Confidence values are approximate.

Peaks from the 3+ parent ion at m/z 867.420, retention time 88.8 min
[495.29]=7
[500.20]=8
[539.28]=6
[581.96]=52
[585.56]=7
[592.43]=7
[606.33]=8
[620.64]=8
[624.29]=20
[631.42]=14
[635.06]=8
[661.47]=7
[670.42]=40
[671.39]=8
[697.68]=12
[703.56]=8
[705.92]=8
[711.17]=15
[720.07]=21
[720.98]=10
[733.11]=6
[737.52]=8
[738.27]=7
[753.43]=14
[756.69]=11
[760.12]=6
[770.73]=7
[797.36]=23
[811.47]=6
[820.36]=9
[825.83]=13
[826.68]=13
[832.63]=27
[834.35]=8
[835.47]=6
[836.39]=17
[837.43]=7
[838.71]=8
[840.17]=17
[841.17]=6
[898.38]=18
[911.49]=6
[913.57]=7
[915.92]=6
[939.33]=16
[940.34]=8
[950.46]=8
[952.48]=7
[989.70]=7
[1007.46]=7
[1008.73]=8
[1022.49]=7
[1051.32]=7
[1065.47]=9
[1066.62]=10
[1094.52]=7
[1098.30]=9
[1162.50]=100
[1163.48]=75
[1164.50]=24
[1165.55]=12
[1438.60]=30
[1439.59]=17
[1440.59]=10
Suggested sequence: ADVDVSGPK(+8.01)M(+15.99)DAEVPDVNIEGPDAK(+8.01)
Assignment confidence: 0.90
Close rivals: none
Mods: a heavy SILAC label on K9, oxidation on M10 and a heavy SILAC label on K25 | Monoisotopic mass: 2599.2294 Da | Share of listed intensity explained: 47% | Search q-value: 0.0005 | Protein: Neuroblast differentiation-associated protein AHNAK (AHNAK, Q09666) | Location: 1409-1433 | Observed mass: 2599.238 Da
Identified fragments: y5 = 495.29 | y6 = 624.29 | y7 = 737.52 | y9 = 950.46 | y10 = 1065.47 | y11 = 1162.50 | y11++ = 581.96 | y12++ = 631.42 | b5 = 500.20 | b13++ = 670.42 | b14 = 1438.60 | b14++ = 720.07 | b16++ = 825.83 | y8-NH3 = 834.35 | y11 isotope = 1163.48 | b14 isotope = 1439.59

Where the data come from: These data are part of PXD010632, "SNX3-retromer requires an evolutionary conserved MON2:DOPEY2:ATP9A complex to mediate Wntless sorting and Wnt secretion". Source species: Homo sapiens. The study identifies interaction partners of the retromer-associated sorting nexin SNX3 in human cells to understand how SNX3-retromer sorts the Wnt chaperone Wntless. GFP, GFP-SNX3 and GFP-SNX12 expressing RPE-1 cells were SILAC-labelled, immunoisolated with GFP traps, pooled and analysed together in one multiplexed LC-MS/MS dataset. Recorded for this sample: strain: RPE-1; material: cell lysate; extract: GFP nanotrap immunoprecipitation; silac channels: GFP (light), GFP-SNX3 (medium), GFP-SNX12 (heavy). Digestion: trypsin. The mass spectrometer used was LTQ Orbitrap Velos, with CID as the fragmentation method. Fragment masses are of low resolution, good to about 0.5 m/z.